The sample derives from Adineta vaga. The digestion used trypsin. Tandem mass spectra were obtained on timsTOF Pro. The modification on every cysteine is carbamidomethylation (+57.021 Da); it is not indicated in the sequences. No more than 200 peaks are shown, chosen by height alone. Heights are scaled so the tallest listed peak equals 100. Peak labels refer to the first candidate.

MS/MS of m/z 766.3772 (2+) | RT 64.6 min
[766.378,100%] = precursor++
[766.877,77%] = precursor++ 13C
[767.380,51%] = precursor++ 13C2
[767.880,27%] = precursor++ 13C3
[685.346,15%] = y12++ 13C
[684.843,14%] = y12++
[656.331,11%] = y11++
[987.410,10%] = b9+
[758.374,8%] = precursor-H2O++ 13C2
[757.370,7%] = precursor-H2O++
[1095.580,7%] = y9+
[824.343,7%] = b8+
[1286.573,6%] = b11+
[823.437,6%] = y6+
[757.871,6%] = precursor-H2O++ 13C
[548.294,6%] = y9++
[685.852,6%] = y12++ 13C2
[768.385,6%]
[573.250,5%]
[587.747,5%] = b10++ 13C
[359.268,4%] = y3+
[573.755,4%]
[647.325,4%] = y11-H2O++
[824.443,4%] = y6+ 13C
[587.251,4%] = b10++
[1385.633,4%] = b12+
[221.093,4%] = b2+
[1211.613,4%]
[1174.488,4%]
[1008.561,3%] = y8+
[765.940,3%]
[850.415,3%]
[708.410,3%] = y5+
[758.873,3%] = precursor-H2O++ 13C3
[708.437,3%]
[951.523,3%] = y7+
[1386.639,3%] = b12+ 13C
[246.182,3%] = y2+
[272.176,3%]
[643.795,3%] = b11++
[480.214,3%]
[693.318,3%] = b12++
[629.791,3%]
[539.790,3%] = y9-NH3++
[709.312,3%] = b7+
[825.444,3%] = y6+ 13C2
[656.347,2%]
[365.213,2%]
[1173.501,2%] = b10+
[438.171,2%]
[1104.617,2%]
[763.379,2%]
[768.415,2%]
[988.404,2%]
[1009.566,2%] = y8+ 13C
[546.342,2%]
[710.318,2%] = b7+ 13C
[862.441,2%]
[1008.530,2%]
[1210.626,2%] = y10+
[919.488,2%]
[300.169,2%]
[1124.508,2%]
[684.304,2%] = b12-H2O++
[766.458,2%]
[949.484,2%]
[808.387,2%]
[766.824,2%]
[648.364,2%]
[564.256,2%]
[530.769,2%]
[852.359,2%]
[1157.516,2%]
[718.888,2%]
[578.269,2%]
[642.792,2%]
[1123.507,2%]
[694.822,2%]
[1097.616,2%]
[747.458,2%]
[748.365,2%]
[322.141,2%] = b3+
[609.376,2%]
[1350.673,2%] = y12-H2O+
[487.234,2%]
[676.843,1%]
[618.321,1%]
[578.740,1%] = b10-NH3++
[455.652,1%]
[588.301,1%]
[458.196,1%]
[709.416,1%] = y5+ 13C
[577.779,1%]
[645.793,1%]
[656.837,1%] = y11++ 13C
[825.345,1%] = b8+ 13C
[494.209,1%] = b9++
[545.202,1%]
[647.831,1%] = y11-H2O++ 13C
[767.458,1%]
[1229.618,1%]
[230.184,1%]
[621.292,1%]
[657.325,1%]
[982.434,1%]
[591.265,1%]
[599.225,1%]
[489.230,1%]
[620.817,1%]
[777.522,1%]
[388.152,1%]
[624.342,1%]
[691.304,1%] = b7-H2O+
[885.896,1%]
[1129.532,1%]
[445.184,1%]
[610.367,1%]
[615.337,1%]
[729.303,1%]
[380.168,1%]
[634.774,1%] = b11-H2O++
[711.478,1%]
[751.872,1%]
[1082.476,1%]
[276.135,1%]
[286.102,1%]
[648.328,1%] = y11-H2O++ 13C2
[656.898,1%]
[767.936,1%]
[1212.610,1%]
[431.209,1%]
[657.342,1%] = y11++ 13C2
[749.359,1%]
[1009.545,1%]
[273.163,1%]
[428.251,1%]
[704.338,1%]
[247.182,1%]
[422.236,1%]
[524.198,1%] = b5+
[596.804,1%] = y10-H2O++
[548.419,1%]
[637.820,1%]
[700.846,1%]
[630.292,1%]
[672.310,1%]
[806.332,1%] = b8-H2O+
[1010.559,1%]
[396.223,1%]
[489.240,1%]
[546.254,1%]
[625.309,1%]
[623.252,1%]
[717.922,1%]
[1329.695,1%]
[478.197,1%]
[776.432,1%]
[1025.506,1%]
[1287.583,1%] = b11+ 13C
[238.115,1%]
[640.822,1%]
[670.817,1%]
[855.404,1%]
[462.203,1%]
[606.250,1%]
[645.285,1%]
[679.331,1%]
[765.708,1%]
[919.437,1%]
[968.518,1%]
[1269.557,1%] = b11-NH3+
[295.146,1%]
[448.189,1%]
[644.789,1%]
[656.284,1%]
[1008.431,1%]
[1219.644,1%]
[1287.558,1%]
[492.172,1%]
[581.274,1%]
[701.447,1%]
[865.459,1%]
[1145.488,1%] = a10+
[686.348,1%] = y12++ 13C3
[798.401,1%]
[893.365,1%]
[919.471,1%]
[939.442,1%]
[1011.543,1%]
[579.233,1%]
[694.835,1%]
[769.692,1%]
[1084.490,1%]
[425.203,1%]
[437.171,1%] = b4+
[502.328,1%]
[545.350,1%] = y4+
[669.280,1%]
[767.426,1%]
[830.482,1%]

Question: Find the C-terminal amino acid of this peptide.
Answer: Residue: lysine (K).

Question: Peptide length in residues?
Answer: Peptide length = 13 residues.

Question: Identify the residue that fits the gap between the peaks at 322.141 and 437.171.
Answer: Between the peaks lies a gap of 115.030, matching aspartate (D), for which the residue mass is 115.027.

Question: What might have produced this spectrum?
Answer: YGTDSGKDYWLVK (0.99)

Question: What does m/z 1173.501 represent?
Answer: The annotation at m/z 1173.501 is b10+, which stands for the first 10 residues (YGTDSGKDYW), charge 1+.

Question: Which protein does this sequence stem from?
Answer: G-protein coupled receptors family 1 profile domain-containing protein (XAT740_LOCUS3026, A0A813SUJ6, Adineta ricciae), residues 287 to 299 (not unique: other genes encoding it, 14).